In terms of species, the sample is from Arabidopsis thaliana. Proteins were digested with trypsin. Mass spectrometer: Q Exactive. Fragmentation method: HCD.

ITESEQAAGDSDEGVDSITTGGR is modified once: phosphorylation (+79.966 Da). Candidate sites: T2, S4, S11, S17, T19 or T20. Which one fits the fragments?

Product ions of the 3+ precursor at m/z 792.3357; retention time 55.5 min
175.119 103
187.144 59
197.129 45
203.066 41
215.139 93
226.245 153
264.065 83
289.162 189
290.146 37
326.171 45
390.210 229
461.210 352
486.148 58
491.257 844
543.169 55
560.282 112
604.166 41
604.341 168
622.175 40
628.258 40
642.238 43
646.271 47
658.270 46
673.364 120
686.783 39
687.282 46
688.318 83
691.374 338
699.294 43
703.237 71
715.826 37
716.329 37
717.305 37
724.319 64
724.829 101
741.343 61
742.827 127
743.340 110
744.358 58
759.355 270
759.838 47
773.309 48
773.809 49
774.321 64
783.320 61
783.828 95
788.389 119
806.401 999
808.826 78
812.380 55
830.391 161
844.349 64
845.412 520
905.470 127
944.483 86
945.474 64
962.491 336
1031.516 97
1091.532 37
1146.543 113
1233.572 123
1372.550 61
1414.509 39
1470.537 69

Fits S11, not S17: y7 at 691.374, y8 at 806.401 and y10 at 962.491. The site that agrees with b6 at 688.318, b7 at 759.355 and b8 at 830.391 is S11 and not S4. Evidence: y5 at 491.257, y7 at 691.374 and y8 at 806.401. Fits S11. Does not fit T19. ITESEQAAGDS[Phospho]DEGVDSITTGGR, modified at S11.

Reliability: confident, 99%
Assignments: y1 (175.119), a2 (187.144), b2-H2O (197.129), internal DS (203.066), b2 (215.139), y3 (289.162), b3-H2O (326.171), y4 (390.210), y5 (491.257), y6 (604.341), y7-H2O (673.364), y13^2 (687.282), b6 (688.318), y7 (691.374), y15-H3PO4^2 (724.319), b7-H2O (741.343), b7 (759.355), y16-H3PO4^2 (759.838), y15^2 (773.309), y15^2 isotope (773.809), y8-H2O (788.389), y8 (806.401), y16^2 (808.826), b8-H2O (812.380), b8 (830.391), y17^2 (844.349), y9 (905.470), y10-H2O (944.483), y10 (962.491), y11 (1091.532), b14-H3PO4 (1372.550), b14 (1470.537)